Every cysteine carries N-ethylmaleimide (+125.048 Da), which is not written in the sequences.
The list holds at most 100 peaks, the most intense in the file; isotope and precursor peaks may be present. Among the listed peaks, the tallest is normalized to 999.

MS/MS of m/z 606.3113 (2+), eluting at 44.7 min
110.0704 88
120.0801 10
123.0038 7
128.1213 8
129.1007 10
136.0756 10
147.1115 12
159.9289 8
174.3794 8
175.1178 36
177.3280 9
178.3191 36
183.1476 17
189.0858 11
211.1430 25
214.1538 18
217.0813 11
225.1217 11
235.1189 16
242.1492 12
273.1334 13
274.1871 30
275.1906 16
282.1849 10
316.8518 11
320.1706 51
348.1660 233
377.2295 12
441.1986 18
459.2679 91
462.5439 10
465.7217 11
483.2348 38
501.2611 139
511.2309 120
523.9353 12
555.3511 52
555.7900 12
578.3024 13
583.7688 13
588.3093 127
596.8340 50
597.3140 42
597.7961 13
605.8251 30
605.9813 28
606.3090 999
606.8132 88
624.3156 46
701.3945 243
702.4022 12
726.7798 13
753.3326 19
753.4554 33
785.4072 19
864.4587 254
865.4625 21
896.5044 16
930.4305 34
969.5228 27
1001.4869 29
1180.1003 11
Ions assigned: 175.1178 y1, 274.1871 y2, 459.2679 y4, 588.3093 y5, 701.3945 y6, 864.4587 y7, 501.2611 y8 2+, 348.1660 b3, 511.2309 b4, 624.3156 b5, 320.1706 a3, 483.2348 a4, 597.7961 prec-NH3 2+, 606.3090 prec 2+, 110.0704 H immonium, 136.0756 Y immonium, 606.8132 prec 2+ isotope, 702.4022 y6 isotope, 865.4625 y7 isotope
Top candidate: (pyro)-QVHYLEGQVR, 0.99
Modified residues: cyclisation to pyroglutamate on the N-terminus
Chemical formula: C54H82N16O16
Monoisotopic mass: 1210.6095 Da
Mass error: -1.2 ppm
Bond coverage: 7 of 9
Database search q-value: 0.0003
Observed mass: 1210.608 Da
Stretches of unproven order: Q1-V2, G7-Q8

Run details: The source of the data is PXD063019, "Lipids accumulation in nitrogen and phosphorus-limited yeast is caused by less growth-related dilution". The study covers Yarrowia lipolytica and Rhodotorula toruloides. The sample: strain: IFO0880; material: cells; method: label-free data-dependent acquisition, Orbitrap Fusion Lumos. Digested with trypsin. Fragmentation mode: HCD.